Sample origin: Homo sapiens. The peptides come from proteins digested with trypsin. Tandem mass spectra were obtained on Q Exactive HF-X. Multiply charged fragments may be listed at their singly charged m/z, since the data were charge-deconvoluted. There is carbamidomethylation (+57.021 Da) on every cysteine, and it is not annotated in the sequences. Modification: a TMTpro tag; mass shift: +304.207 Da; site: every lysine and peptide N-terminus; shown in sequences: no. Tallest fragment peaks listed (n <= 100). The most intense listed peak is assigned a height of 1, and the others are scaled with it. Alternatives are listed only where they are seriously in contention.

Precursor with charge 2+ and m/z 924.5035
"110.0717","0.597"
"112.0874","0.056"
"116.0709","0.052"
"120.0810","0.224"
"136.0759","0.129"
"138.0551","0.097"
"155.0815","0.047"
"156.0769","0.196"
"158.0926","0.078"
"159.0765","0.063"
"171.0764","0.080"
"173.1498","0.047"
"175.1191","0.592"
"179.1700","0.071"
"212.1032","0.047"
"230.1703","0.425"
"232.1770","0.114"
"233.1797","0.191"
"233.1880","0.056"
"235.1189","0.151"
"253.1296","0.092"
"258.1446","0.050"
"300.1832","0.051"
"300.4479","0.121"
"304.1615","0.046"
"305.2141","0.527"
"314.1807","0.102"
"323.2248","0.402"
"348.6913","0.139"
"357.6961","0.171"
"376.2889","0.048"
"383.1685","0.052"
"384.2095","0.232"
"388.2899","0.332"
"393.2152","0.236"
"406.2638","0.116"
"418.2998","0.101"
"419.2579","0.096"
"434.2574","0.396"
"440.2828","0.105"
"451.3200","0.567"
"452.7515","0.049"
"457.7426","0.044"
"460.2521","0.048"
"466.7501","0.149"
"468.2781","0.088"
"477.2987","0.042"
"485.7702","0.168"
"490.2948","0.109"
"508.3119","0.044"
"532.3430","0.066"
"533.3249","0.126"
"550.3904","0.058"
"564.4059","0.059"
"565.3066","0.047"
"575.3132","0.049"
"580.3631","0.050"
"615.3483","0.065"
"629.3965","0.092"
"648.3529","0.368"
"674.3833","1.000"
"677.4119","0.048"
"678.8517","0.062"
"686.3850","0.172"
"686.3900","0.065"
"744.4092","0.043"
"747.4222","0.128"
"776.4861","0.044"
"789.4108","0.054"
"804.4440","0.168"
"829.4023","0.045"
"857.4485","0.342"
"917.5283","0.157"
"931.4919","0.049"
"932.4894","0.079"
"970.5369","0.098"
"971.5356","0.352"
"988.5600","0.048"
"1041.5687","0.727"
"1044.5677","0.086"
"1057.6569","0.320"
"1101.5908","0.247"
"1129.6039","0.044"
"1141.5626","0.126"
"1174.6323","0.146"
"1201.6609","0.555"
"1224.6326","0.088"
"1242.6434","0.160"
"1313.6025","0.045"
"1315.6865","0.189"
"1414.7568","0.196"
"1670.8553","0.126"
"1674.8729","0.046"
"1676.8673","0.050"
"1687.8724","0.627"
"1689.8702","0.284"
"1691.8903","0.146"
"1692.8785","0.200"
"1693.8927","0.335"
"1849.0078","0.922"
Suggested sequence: EVDVGLAADVGTLQ(deam)R
ID confidence: confident, 99%
Chemical formula: C73[13C]7H135N19[15N]2O28
Error: -2.0 ppm
Explained intensity: 28%
Backbone bonds with an ion: 12 of 14
Protein: Delta(3,5)-Delta(2,4)-dienoyl-CoA isomerase, mitochondrial (ECH1, Q13011)
Protein positions: 197-211
Taxon: Homo sapiens
Neutral mass: 1846.992 Da
Peaks accounted for: 112.0874 -> imm R-NH3, 158.0926 -> y1-NH3+, 175.1191 -> y1+, 258.1446 -> int. VGT, 304.1615 -> y2+, 305.2141 -> tag ion, 406.2638 -> a1+, 434.2574 -> b1+, 533.3249 -> b2+, 575.3132 -> y5+, 648.3529 -> b3+, 674.3833 -> y6+, 747.4222 -> b4+, 789.4108 -> y7+, 804.4440 -> b5+, 917.5283 -> b6+, 931.4919 -> y9+, 988.5600 -> b7+, 1044.5677 -> y10+, 1101.5908 -> y11+, 1174.6323 -> b9+, 1315.6865 -> y13+, 1414.7568 -> y14+